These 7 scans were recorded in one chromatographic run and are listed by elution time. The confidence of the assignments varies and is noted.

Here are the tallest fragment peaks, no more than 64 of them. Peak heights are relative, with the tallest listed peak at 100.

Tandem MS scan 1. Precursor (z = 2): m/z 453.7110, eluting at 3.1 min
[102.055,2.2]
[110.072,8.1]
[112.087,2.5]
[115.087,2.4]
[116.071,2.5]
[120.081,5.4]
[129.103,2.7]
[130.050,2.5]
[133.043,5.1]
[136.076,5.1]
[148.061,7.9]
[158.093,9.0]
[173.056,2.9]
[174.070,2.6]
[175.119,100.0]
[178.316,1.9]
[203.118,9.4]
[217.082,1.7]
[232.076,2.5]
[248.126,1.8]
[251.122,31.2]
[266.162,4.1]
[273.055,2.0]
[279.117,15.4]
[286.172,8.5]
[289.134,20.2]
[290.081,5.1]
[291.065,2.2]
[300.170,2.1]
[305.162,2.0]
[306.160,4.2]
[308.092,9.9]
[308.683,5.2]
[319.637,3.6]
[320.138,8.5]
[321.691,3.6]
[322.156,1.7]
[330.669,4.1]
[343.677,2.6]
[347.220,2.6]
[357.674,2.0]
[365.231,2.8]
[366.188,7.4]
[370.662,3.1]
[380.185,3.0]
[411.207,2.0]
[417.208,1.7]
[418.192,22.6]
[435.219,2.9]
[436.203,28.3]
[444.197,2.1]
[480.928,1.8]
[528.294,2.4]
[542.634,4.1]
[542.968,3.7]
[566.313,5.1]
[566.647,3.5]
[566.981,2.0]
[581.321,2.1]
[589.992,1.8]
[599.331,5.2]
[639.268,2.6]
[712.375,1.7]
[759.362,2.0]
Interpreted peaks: 148.061 y1 +E, 308.092 y2 +C(+57.02), 266.162 b2 +HK, 365.231 b3 +V, 528.294 b4 +Y, 599.331 b5 +A, 300.170 b5^2+, 759.362 b6 +C(+57.02), 380.185 b6^2+, 130.050 y1-H2O, 290.081 y2-H2O, 347.220 b3-H2O, 581.321 b5-H2O, 102.055 Imm-E, 110.072 Imm-H, 133.043 Imm-C(cam), 136.076 Imm-Y
Assignment: HKVYAC(+57.02)E
ID confidence: moderate
Measured neutral mass: 905.407 Da

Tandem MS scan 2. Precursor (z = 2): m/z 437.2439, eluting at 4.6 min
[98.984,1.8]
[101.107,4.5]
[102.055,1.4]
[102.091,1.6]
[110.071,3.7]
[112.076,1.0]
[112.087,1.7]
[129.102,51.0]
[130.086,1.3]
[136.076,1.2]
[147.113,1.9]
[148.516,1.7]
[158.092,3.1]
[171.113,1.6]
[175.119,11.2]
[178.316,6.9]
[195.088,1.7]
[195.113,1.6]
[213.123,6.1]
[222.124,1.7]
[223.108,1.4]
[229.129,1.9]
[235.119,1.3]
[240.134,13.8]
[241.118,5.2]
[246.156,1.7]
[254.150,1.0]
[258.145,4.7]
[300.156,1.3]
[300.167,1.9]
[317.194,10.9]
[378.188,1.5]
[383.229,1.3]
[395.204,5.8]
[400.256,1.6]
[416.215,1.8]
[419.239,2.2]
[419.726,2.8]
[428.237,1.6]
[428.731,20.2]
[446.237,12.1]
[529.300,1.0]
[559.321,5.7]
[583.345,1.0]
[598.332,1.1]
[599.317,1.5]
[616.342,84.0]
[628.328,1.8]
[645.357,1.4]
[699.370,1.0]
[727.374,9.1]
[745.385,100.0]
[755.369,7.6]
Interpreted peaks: 175.119 y1 +R, 246.156 y2 +A, 317.194 y3 +A, 446.237 y4 +E, 559.321 y5 +L, 616.342 y6 +G, 745.385 y7 +E, 258.145 b2 +KE, 628.328 b6, 699.370 b7 +A, 158.092 y1-NH3, 229.129 y2-NH3, 300.167 y3-NH3, 598.332 y6-H2O, 599.317 y6-NH3, 727.374 y7-H2O, 240.134 b2-H2O, 241.118 b2-NH3, 101.107 a1, 428.237 p-H2O^2+, 428.731 p-NH3^2+, 171.113 int. GL, 300.156 int. EGL, 102.055 Imm-E, 112.087 Imm-R-NH3
Assignment: KEGLEAAR
ID confidence: very strong
Precursor error: +1.9 ppm
Share of listed intensity explained: 72%
From protein: Betaine--homocysteine S-methyltransferase 1 (BHMT, Q93088)
Measured neutral mass: 872.473 Da

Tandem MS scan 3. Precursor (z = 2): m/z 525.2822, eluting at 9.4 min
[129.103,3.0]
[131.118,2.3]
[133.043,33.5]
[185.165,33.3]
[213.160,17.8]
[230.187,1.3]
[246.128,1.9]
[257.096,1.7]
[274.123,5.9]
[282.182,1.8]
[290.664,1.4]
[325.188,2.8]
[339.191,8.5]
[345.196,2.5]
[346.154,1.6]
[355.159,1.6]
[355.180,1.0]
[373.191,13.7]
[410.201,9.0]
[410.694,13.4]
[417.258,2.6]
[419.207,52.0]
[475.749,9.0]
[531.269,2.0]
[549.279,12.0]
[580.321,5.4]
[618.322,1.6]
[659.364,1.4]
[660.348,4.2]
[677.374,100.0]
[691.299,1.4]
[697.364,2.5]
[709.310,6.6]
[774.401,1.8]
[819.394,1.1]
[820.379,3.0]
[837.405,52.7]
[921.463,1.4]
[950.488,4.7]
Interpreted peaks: 417.258 y3 +NRK, 580.321 y4 +Y, 290.664 y4^2+, 677.374 y5 +P, 339.191 y5^2+, 837.405 y6 +C(+57.02), 419.207 y6^2+, 950.488 y7 +L, 475.749 y7^2+, 213.160 b2 +VL, 373.191 b3 +C(+57.02), 129.103 y1-H2O, 660.348 y5-NH3, 820.379 y6-NH3, 410.694 y6-NH3^2+, 355.180 b3-H2O, 185.165 a2, 345.196 a3, 246.128 int. LC(+57.02)-CO, 274.123 int. LC(+57.02), 531.269 int. PYNR, 133.043 Imm-C(cam)
Assignment: VLC(+57.02)PYNRK
ID confidence: very strong
Precursor error: +1.0 ppm
Share of listed intensity explained: 88%
From protein: Polymeric immunoglobulin receptor (PIGR, P01833)
Measured neutral mass: 1048.550 Da

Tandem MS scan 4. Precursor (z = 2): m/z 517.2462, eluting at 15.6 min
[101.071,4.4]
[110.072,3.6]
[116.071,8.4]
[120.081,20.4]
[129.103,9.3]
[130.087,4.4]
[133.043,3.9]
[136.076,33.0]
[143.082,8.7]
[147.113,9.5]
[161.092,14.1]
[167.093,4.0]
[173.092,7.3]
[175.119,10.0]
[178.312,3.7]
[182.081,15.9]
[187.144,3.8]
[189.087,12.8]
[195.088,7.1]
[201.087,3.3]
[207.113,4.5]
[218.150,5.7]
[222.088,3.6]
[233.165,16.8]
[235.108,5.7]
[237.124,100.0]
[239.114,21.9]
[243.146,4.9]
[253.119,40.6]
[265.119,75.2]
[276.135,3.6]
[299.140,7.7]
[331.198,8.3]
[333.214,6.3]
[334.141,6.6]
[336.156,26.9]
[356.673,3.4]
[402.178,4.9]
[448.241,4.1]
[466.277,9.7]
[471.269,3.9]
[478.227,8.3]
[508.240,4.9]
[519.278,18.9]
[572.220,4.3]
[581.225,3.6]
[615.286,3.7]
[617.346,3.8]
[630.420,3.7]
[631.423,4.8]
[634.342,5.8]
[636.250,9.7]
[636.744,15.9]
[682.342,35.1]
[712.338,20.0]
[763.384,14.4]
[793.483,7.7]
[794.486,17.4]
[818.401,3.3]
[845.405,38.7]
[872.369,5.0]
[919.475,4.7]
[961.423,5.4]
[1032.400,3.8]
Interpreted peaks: 147.113 y1 +K, 333.214 y3 +SV, 448.241 y4 +D, 519.278 y5 +A, 682.342 y6 +Y, 845.405 y7 +Y, 189.087 b2 +ST, 129.103 y1-H2O, 130.087 y1-NH3, 334.141 b3-H2O, 161.092 a2, 508.240 p-H2O^2+, 136.076 Imm-Y
Assignment: STYYADSVK
ID confidence: very strong
Precursor error: +1.4 ppm
Share of listed intensity explained: 25%
Measured neutral mass: 1032.478 Da

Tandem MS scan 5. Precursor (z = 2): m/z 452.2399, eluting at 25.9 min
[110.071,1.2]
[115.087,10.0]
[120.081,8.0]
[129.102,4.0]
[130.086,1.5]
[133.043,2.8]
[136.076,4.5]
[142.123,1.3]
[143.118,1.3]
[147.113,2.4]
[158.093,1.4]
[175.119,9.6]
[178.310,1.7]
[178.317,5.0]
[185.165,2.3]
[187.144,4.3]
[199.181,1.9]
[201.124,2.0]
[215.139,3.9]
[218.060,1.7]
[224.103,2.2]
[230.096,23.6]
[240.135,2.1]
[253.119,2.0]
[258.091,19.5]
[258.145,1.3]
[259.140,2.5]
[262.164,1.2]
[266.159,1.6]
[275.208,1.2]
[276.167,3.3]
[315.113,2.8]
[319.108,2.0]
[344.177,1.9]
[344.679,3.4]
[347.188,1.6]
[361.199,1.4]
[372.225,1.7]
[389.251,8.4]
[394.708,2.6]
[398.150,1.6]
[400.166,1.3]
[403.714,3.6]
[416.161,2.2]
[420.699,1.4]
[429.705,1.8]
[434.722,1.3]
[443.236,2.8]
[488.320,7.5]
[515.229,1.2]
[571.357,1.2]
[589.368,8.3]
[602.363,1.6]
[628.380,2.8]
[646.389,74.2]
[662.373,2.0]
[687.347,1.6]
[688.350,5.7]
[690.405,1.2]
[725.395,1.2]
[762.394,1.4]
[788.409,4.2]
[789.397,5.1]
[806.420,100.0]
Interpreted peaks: 175.119 y1 +R, 276.167 y2 +T, 389.251 y3 +L, 488.320 y4 +V, 589.368 y5 +T, 646.389 y6 +G, 806.420 y7 +C(+57.02), 403.714 y7^2+, 258.091 b2 +PC(+57.02), 315.113 b3 +G, 416.161 b4 +T, 515.229 b5 +V, 158.093 y1-NH3, 259.140 y2-NH3, 372.225 y3-NH3, 571.357 y5-H2O, 628.380 y6-H2O, 788.409 y7-H2O, 789.397 y7-NH3, 394.708 y7-H2O^2+, 398.150 b4-H2O, 230.096 a2, 443.236 p-H2O^2+, 187.144 int. LT-CO, 201.124 int. TV, 215.139 int. LT, 218.060 int. C(+57.02)G, 240.135 int. GTV-H2O, 258.145 int. GTV, 319.108 int. C(+57.02)GT, 133.043 Imm-C(cam)
Assignment: PC(+57.02)GTVLTR
ID confidence: very strong
Precursor error: +1.0 ppm
Share of listed intensity explained: 79%
From protein: Uromodulin (UMOD, P07911)
Measured neutral mass: 902.465 Da

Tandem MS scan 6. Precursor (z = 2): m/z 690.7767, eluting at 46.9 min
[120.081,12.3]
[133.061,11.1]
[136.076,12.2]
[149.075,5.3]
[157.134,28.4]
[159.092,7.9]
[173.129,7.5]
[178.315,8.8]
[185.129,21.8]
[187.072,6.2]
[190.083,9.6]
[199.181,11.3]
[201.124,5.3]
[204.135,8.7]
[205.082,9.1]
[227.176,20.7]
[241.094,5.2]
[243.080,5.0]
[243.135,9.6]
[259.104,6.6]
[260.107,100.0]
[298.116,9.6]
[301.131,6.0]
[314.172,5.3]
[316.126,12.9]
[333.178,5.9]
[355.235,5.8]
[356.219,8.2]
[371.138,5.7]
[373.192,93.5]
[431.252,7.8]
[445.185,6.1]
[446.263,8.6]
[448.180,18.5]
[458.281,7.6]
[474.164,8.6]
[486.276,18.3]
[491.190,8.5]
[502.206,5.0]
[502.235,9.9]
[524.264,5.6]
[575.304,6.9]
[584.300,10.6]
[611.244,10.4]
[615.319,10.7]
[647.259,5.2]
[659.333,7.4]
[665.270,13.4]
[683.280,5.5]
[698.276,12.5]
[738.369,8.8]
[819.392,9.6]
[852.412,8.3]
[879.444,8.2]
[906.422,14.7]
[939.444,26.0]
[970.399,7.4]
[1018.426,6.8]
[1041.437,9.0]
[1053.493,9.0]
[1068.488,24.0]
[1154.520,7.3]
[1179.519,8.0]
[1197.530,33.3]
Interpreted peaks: 133.061 y2 +GG, 190.083 y3 +G, 448.180 y7, 611.244 y8 +Y, 698.276 y9 +S, 316.126 b5, 683.280 b8 +FGY, 259.104 y4-H2O, 298.116 b5-H2O, 445.185 b6-H2O, 502.206 b7-H2O, 665.270 b8-H2O, 120.081 Imm-F, 136.076 Imm-Y
Assignment: GGGGSFGYSYGGGSGGG
ID confidence: strong
Precursor error: +0.7 ppm
Share of listed intensity explained: 18%
From protein: Keratin, type I cytoskeletal 9 (KRT9, P35527)
Measured neutral mass: 1379.539 Da

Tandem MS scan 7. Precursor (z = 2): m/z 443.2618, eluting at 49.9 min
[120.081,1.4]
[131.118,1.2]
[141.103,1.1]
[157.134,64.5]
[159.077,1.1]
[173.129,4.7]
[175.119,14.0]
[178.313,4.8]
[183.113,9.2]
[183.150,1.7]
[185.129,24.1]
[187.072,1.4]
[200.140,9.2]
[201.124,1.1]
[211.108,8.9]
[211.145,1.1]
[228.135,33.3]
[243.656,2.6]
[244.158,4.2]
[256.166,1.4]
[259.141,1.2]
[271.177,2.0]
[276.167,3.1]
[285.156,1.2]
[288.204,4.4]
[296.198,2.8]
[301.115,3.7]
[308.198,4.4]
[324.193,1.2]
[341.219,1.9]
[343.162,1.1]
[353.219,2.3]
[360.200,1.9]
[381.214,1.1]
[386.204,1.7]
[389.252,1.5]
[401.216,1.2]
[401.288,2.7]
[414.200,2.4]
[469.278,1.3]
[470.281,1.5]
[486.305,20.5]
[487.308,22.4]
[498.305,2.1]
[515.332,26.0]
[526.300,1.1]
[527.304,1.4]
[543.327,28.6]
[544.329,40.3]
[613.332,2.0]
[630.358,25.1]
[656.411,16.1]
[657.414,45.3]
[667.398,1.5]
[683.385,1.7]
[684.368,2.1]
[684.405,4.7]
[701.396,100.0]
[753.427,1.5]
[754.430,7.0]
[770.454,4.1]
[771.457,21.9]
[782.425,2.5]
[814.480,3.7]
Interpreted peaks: 175.119 y1 +R, 288.204 y2 +L, 401.288 y3 +L, 515.332 y4 +N, 630.358 y5 +D, 701.396 y6 +A, 814.480 y7 +L, 185.129 b2 +AL, 256.166 b3 +A, 271.177 y2-NH3, 498.305 y4-NH3, 613.332 y5-NH3, 683.385 y6-H2O, 684.368 y6-NH3, 157.134 a2, 159.077 int. AD-CO, 187.072 int. AD, 200.140 int. NL-CO, 228.135 int. NL, 301.115 int. ADN, 341.219 int. NLL, 343.162 int. DNL, 414.200 int. LADN
Assignment: ALADNLLR
ID confidence: very strong
Precursor error: +1.2 ppm
Share of listed intensity explained: 53%
From protein: Dipeptidase 1 (DPEP1, P16444)
Measured neutral mass: 884.509 Da

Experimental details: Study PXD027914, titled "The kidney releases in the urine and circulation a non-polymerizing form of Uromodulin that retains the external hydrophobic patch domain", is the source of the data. The sample originates from Homo sapiens. Recorded for this sample: method: Orbitrap Fusion Lumos, trypsin digest, EThcD. enzyme=trypsin. Dissociation method: HCD.